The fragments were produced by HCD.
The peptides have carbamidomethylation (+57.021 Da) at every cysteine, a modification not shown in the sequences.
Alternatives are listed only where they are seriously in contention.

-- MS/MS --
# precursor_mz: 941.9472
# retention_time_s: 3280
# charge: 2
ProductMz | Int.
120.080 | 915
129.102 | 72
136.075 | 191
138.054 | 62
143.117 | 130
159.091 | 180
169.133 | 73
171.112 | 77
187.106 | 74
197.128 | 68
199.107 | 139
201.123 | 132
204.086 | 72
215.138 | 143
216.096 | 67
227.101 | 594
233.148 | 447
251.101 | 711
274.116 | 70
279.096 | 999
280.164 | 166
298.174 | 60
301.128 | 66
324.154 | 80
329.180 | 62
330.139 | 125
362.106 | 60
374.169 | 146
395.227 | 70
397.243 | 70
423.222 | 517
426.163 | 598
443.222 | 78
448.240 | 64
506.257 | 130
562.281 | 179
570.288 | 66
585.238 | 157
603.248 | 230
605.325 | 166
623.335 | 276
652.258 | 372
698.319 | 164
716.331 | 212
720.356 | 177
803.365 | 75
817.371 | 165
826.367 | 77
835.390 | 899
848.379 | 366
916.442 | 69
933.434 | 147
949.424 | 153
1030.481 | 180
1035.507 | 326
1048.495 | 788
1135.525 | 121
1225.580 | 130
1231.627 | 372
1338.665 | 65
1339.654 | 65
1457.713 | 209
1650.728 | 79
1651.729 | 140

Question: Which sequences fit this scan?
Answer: DYFPEPVTVSWNSGALT
Confidence: secure

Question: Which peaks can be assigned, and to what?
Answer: b2 = 279.096, imm(F) = 120.080, y8 = 835.390, b9 = 1048.495, a2 = 251.101, b3 = 426.163, int. PE = 227.101, int. PEPV = 423.222, y2 = 233.148, b5 = 652.258, y12 = 1231.627, b7 = 848.379, y10 = 1035.507, int. PEPVTV = 623.335, y14 = 1457.713, imm(Y) = 136.075, imm(W) = 159.091, b9-H2O = 1030.481, y6 = 562.281, int. PVT-H2O = 280.164, b8 = 949.424, precursor-NH3 2+ = 933.434, int. FPE = 374.169, y2-H2O = 215.138, b15 iso1 = 1651.729, int. PE-CO = 199.107, int. VT = 201.123, int. NSGA = 330.139, b10 = 1135.525, int. PEP = 324.154, b15 = 1650.728, int. VS = 187.106, int. PV-CO = 169.133, int. SW = 274.116, int. PVTV = 397.243, y9-H2O = 916.442, int. PV = 197.128, int. SGA = 216.096, int. WN = 301.128, y5 = 448.240, int. SGAL = 329.180, int. PVT = 298.174

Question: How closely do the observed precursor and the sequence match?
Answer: The mass error is +0.7 ppm, as the calculated m/z is 941.9465.

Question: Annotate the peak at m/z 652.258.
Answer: The peak at m/z 652.258 comes from b5, that is, the first 5 residues (DYFPE), charge 1+.

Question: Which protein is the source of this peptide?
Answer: Immunoglobulin gamma-1 heavy chain (P0DOX5), residues 150 to 166; it is shared, with other genes numbering 4.

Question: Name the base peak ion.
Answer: m/z: 279.096 | Ion: b2 | Description: the first 2 residues (DY), charge 1+